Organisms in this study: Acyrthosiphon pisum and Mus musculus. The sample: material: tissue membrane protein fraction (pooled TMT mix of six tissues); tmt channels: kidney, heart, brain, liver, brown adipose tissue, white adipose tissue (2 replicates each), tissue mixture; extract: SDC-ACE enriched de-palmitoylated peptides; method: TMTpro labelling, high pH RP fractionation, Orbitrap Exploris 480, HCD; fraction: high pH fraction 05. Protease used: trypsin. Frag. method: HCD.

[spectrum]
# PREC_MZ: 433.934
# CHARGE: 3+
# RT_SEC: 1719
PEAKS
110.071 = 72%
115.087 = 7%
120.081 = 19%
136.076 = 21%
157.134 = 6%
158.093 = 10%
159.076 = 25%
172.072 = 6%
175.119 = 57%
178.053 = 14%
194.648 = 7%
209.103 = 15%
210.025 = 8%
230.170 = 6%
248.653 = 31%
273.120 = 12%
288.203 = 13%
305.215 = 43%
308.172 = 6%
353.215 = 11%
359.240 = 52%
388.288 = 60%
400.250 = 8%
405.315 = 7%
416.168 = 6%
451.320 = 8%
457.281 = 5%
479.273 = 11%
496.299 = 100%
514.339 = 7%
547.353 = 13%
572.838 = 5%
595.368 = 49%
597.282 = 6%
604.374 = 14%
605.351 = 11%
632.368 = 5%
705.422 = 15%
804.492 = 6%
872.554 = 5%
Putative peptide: TGNK(tmtpro)VHAIR
Confidence in the match: 99%
PTMs: a TMTpro tag on K4
Formula: C50[13C]7H99N17[15N]2O15
Monoisotopic mass: 1298.7744 Da
Cleavages seen: 8 of 8
Protein match: 2,4-dienoyl-CoA reductase [(3E)-enoyl-CoA-producing], mitochondrial (Decr1, Q9CQ62)
Precursor neutral mass: 1298.780 Da
Order not shown by the fragments: none
Peaks accounted for: 496.299 is y4, 110.071 is imm H, 175.119 is y1, 359.240 is y3, 595.368 is y5, 305.215 is tag ion, 248.653 is y4^2, 159.076 is b2, 209.103 is int. HA, 705.422 is b4, 604.374 is int. GNK(tmtpro), 547.353 is int. NK(tmtpro), 288.203 is y2, 273.120 is b3, 479.273 is y4-17, 353.215 is b4^2, 158.093 is y1-17, 400.250 is y8^3, 514.339 is y6^2, 308.172 is int. VHA, 172.072 is int. GN, 804.492 is b5